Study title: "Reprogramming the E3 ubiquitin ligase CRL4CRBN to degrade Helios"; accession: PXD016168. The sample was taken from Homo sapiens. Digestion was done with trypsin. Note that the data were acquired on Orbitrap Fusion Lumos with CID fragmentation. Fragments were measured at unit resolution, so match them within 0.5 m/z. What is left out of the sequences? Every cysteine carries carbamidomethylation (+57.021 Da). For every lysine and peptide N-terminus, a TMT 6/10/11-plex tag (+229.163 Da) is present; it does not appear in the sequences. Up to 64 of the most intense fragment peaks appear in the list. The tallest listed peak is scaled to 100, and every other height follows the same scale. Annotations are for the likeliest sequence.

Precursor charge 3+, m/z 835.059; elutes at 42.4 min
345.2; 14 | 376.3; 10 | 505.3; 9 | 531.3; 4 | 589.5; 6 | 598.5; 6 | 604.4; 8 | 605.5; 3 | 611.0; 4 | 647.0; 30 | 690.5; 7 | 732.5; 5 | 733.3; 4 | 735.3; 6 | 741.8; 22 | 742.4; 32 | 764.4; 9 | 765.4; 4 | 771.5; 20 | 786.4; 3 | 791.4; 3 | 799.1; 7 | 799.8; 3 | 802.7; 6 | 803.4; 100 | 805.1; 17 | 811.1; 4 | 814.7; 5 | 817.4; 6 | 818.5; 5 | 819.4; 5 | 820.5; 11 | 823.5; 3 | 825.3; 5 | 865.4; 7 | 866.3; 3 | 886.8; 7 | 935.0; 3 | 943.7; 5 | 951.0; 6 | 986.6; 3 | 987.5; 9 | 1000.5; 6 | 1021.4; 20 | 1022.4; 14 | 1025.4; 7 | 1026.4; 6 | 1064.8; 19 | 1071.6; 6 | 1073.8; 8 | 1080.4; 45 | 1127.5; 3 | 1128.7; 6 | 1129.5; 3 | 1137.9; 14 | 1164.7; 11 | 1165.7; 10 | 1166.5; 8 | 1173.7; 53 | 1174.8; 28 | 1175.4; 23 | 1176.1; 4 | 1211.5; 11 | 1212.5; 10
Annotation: 345.2 is b1; 376.3 is y1; 505.3 is y2; 531.3 is b2; 604.4 is y3; 605.5 is y3 isotope; 647.0 is b9^2+; 732.5 is b4; 741.8 is y10^2+; 764.4 is y4; 765.4 is y4 isotope; 819.4 is b5; 865.4 is y5; 866.3 is y5 isotope; 1021.4 is b7; 1022.4 is b7 isotope; 1025.4 is y6; 1026.4 is y6 isotope; 1064.8 is b16^2+; 1080.4 is y16^2+; 1211.5 is y8; 1212.5 is y8 isotope
Best hit: DWSNSSDRDSVCTCVEK [secure]
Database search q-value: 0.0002 | Protein match: Protein PRR14L (PRR14L, Q5THK1) | Species: Homo sapiens | Observed mass: 2502.155 Da | Residues whose order the peaks leave open: S3-N4, S6-D7, R8-D9, S10-V11